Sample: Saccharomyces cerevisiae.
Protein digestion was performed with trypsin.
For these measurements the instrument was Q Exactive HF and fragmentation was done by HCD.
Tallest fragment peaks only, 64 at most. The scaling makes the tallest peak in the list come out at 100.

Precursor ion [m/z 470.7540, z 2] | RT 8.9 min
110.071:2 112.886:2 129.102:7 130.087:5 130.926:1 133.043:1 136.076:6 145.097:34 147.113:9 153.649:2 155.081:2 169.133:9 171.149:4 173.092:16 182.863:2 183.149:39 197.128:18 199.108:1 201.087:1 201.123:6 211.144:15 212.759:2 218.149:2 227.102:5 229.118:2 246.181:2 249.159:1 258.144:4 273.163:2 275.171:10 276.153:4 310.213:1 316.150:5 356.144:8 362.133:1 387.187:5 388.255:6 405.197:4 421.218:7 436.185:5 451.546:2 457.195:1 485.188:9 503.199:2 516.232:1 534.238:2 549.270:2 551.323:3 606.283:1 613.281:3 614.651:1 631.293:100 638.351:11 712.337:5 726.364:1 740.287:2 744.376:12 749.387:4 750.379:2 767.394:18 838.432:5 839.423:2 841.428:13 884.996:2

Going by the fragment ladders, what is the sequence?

Precursor record: m/z 470.7540 | charge 2+ | neutral mass 939.493 Da.

Starting from water plus a proton (19.018), the y series reads from the C-terminus:
y1 147.113: +128.095 = K
y2 276.153: +129.040 = E
y3 405.197: +129.044 = E
y4 534.238: +129.041 = E
y5 631.293: +97.055 = P
y6 744.376: +113.083 = L/I
y7 841.428: +97.052 = P
Whole peptide (MH+) minus the last y ion: 99.07 = V

b-ion series, N-terminus onward, starting at 1.007 (a proton):
b2 197.128: +196.121 = possibly P + V (order not shown)
b3 310.213: +113.085 = L/I

The matching peptide is VPIPEEEK; 939.491 Da is its calculated mass. The mass differences alone cannot distinguish L from I.

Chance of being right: 99%
Labelled peaks: 631.29 -> y5, 183.15 -> internal-PI-CO, 197.13 -> b2, 211.14 -> internal-PI, 841.43 -> y7, 744.38 -> y6, 169.13 -> a2, 147.11 -> y1, 485.19 -> internal-PEEE, 356.14 -> internal-PEE, 421.22 -> y7^2, 129.10 -> y1-H2O, 316.15 -> y5^2, 387.19 -> y3-H2O, 130.09 -> y1-NH3, 227.10 -> internal-PE, 405.20 -> y3, 276.15 -> y2, 258.14 -> y2-H2O, 613.28 -> y5-H2O, 534.24 -> y4, 199.11 -> internal-PE-CO, 726.36 -> y6-H2O, 516.23 -> y4-H2O, 310.21 -> b3